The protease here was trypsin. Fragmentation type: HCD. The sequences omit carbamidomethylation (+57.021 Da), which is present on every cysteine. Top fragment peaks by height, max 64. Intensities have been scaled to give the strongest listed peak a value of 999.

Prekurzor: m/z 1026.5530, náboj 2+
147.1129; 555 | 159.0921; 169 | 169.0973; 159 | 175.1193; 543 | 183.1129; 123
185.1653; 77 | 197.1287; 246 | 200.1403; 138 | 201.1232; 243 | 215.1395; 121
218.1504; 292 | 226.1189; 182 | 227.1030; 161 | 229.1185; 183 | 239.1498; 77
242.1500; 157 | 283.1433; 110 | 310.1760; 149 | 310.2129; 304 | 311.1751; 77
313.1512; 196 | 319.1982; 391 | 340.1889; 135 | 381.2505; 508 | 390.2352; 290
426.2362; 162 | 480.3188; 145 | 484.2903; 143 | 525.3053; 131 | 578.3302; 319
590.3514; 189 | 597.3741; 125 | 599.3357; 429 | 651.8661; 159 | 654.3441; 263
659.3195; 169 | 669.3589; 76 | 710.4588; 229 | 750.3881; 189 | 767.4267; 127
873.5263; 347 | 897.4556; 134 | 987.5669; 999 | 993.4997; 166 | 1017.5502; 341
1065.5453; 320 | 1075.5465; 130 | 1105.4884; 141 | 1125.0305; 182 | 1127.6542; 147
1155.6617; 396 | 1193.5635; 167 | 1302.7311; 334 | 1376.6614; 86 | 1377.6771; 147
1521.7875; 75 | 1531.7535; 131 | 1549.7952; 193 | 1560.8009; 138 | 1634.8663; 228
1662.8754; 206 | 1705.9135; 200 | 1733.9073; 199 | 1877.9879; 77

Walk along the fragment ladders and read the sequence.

With a charge of 2+, the precursor at m/z 1026.5530 amounts to 2051.091 Da as a neutral molecule.

From a start of water plus a proton (19.018), the y ions read from the C-terminal end:
y1 147.1129: +128.0951 = K
y2 218.1504: +71.0375 = A
y3 319.1982: +101.0478 = T
y4 390.2352: +71.0370 = A
y6 590.3514: +200.1162 = a gap, perhaps L/I + S, or T + V
y7 750.3881: +160.0367 = C(+57.02)
y8 897.4556: +147.0675 = F
y10 1065.5453: +168.0897 = a gap, perhaps A + P
Between the last y ion and the whole peptide (MH+): 986.55 = unidentified residues

b series, N-terminal residue first, counted from a proton (1.007):
b? 484.2903: +483.2830 = unidentified residues
b? 597.3741: +113.0838 = L/I
b? 710.4588: +113.0847 = L/I
b? 873.5263: +163.0675 = Y
b? 987.5669: +114.0406 = N
b? 1155.6617: +168.0948 = a gap, perhaps A + P
b? 1302.7311: +147.0694 = F
b? 1549.7952: +247.0641 = a gap, perhaps C(+57.02) + S
b? 1662.8754: +113.0802 = L/I
b? 1733.9073: +71.0319 = A
Last b ion to MH+ minus water: 300.18 = unidentified residues

The complement of y 590.3514 lies 87.04 from b 1549.7952: S

Together the steps give (483.2830 Da)LLYN(168.0948 Da)FCSLATAK, with each open stretch written as its mass. Any L could be I.

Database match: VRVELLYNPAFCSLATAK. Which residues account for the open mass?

483.2830: VRVE, 483.281 by calculation
168.0948: PA, 168.090 by calculation
Total: 2051.087 Da calculated, 2051.091 Da from the precursor.

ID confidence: 0.99
Labelled peaks: 147.1129 y1 | 169.0973 PA internal | 200.1403 y2-H2O | 201.1232 y2-NH3 | 218.1504 y2 | 229.1185 VE internal | 239.1498 b2-NH3 | 283.1433 NPA internal | 319.1982 y3 | 390.2352 y4 | 484.2903 b4 | 578.3302 b10++ | 590.3514 y6 | 597.3741 b5 | 651.8661 b11++ | 710.4588 b6 | 750.3881 y7 | 873.5263 b7 | 897.4556 y8 | 987.5669 b8 | 1017.5502 parent-H2O++ | 1065.5453 y10 | 1155.6617 b10 | 1302.7311 b11 | 1521.7875 a13 | 1549.7952 b13 | 1662.8754 b14 | 1705.9135 a15 | 1733.9073 b15